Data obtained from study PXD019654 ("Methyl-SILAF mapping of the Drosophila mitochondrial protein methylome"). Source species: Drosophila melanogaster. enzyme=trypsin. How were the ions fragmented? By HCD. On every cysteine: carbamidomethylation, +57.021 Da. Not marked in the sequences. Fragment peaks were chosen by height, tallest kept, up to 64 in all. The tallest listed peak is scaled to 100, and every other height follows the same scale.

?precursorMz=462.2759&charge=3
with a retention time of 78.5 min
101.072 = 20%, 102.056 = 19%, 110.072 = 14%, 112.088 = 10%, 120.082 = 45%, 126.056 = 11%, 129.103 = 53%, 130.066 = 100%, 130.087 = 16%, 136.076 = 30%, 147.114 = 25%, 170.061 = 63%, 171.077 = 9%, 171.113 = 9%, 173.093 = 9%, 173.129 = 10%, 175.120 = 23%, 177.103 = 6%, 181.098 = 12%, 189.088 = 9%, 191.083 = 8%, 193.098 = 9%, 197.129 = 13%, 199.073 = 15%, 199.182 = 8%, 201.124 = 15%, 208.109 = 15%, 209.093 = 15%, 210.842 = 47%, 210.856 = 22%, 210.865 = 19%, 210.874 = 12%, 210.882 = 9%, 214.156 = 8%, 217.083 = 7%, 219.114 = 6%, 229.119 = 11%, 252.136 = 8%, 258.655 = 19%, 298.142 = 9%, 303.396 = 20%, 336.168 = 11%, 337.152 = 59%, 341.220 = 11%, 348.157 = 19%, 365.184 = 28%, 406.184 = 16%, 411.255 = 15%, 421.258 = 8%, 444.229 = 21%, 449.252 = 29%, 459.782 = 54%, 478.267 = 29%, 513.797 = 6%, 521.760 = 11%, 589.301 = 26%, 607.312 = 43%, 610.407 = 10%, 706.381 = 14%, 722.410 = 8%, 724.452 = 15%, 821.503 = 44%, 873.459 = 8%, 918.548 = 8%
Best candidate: QPQLPPNIRPPK, high, 99%
Mods: none; Elemental formula: C63H105N19O16; Calculated monoisotopic mass: 1383.7987 Da; Precursor error: +5.2 ppm; Share of listed intensity explained: 33%; Cleavages seen: 6 of 11; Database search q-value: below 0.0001; Species: Drosophila melanogaster; Neutral mass: 1383.806 Da
Peak labels: 101.072: a(1) | 112.088: imm R-17 | 129.103: y(1)-18 | 130.087: y(1)-17 | 147.114: y(1) | 171.113: y(3)^2+ | 208.109: b(2)-18 | 209.093: b(2)-17 | 336.168: b(3)-18 | 337.152: b(3)-17 | 341.220: y(3) | 411.255: y(7)^2+ | 449.252: b(4)-18 | 459.782: y(8)^2+ | 513.797: b(9)-18^2+ | 610.407: y(5) | 724.452: y(6) | 821.503: y(7) | 918.548: y(8)